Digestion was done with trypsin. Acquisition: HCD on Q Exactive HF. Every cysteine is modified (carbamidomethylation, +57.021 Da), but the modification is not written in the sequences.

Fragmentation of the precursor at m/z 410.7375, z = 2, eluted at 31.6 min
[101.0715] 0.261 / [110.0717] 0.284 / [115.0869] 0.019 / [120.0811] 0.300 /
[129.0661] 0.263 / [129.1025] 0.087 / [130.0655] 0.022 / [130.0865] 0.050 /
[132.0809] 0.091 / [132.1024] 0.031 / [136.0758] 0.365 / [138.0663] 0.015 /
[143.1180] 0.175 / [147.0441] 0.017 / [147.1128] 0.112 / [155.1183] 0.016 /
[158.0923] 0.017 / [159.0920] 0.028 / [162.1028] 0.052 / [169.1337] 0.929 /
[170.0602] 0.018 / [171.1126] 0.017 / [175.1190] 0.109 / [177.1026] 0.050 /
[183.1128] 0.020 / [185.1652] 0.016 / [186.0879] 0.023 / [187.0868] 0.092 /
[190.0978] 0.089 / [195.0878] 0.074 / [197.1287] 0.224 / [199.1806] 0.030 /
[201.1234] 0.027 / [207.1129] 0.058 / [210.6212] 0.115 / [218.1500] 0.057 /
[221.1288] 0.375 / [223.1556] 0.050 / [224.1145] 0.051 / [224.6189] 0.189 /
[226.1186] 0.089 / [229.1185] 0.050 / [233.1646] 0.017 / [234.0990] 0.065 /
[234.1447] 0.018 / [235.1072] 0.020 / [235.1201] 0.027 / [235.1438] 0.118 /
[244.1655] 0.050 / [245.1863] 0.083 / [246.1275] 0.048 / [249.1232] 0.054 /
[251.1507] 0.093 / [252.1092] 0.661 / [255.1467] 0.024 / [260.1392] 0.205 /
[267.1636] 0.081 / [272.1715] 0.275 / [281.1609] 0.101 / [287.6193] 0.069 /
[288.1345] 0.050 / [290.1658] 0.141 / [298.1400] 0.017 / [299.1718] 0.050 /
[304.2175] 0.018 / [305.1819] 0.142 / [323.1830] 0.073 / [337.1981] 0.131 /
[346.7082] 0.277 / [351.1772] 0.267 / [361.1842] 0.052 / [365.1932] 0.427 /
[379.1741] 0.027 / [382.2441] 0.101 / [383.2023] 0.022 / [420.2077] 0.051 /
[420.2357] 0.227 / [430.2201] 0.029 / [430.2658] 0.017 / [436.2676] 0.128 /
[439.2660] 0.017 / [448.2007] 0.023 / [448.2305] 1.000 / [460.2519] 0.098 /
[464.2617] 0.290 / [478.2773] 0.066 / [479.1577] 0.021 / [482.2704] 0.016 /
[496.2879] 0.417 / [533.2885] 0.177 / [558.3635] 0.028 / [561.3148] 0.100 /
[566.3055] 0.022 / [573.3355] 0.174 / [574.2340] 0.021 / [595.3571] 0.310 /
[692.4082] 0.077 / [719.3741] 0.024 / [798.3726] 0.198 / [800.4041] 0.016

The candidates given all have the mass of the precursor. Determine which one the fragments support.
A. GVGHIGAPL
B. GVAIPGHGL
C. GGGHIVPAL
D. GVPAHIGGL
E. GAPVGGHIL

E
Totals of matched b and y ions: 3 for A, 2 for B, 1 for C, 2 for D and 10 for E.

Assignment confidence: 99%
Explained peaks:
- a2, 101.0715
- immonium H, 110.0717
- b2, 129.0661
- y1, 132.1024
- b3, 226.1186
- y2, 245.1863
- y7++, 346.7082
- y3, 382.2441
- y4, 439.2660
- y5, 496.2879
- y6, 595.3571
- y7, 692.4082